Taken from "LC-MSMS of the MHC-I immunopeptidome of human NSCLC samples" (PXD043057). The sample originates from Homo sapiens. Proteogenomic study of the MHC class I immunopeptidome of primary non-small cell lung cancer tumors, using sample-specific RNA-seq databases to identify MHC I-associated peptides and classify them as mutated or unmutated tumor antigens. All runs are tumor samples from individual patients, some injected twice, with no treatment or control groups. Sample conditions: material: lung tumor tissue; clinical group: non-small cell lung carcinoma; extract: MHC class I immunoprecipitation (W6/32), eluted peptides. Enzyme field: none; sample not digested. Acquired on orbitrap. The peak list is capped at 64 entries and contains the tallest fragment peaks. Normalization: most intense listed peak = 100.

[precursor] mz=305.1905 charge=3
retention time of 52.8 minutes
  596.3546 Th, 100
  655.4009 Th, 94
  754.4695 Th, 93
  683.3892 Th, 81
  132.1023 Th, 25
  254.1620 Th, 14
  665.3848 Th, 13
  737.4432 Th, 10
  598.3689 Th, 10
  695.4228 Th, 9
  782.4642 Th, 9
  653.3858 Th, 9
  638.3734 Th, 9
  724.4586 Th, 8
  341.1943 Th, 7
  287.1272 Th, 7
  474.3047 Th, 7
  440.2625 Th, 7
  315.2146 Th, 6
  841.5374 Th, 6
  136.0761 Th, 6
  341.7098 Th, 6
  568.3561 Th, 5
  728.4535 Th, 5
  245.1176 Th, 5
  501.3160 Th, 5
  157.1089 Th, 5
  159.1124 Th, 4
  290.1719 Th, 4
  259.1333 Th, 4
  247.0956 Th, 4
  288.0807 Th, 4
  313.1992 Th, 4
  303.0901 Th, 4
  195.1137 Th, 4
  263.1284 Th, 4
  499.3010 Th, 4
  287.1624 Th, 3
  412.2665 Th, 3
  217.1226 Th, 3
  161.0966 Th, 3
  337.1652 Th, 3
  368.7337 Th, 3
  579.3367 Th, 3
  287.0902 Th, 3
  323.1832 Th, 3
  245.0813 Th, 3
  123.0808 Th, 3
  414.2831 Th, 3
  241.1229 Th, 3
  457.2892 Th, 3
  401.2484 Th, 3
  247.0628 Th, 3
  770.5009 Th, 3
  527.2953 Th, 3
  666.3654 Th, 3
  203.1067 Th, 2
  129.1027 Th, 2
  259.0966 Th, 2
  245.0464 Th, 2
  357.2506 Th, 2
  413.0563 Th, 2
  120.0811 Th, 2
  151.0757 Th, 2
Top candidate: RPSVRSVL (near certain)
Modified residues: none | Theoretical neutral mass: 912.5505 Da | Explained intensity: 29% | Backbone bonds with an ion: 4 of 7 | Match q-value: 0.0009 | Order not fixed by the main ion series: R1-P2, R5-V7
Peak labels: 132.1023 is y1, 254.1620 is b2, 290.1719 is b5-17^2, 313.1992 is a3, 323.1832 is b3-18, 341.1943 is b3, 412.2665 is a4, 440.2625 is b4, 474.3047 is y4, 527.2953 is internal PSVRS, 579.3367 is b5-17, 665.3848 is b6-18, 666.3654 is b6-17, 754.4695 is a7, 782.4642 is b7